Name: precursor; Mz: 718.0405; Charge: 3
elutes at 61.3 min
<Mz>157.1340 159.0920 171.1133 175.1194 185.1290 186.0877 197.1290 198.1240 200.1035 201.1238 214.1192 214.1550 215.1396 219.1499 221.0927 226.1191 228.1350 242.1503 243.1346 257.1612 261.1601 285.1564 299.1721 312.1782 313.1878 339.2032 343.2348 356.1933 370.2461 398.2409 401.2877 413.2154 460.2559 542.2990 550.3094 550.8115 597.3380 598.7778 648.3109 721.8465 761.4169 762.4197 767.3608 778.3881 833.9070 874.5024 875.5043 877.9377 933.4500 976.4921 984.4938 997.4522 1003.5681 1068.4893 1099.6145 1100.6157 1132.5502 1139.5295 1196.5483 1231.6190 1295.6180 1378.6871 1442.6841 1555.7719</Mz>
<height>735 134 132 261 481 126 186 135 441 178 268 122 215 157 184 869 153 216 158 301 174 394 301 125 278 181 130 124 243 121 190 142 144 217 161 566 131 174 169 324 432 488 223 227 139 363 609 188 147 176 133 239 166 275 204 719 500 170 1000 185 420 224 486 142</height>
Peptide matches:
1. LAGGVAQIFVGAATESEM(+15.99)KEK	99%
PTMs: oxidation on M18
Chemical formula: C93H154N24O32S
Explained intensity: 55%
Bond coverage: 12 of 20
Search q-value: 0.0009
Neutral mass: 2151.100 Da
Peak identities:
767.3608 → y_6
997.4522 → y_8
1068.4893 → y_9
1139.5295 → y_10
1196.5483 → y_11
598.7778 → y_11(2+)
1295.6180 → y_12
648.3109 → y_12(2+)
1442.6841 → y_13
721.8465 → y_13(2+)
1555.7719 → y_14
778.3881 → y_14(2+)
877.9377 → y_16(2+)
984.4938 → y_19(2+)
185.1290 → b_2
242.1503 → b_3
299.1721 → b_4
398.2409 → b_5
597.3380 → b_7
933.4500 → y_8-64
1132.5502 → y_11-64
1231.6190 → y_12-64
1378.6871 → y_13-64
833.9070 → y_15-17(2+)
157.1340 → a_2
214.1550 → a_3
370.2461 → a_5
186.0877 → internal AGG
200.1035 → internal GAA
214.1192 → internal GGV
228.1350 → internal GVA
285.1564 → internal AGGV
313.1878 → internal AQI
356.1933 → internal GVAQ
460.2559 → internal AQIF

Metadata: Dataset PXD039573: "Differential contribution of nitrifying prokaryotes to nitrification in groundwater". The sample: material: groundwater filter biomass (0.2 µm); setting: karstic carbonate rock aquifer groundwater; extract: phenol-chloroform protein extract, in-gel tryptic digest. Protease for the digest: trypsin. Mass spectrometer Q Exactive HF, fragmentation HCD.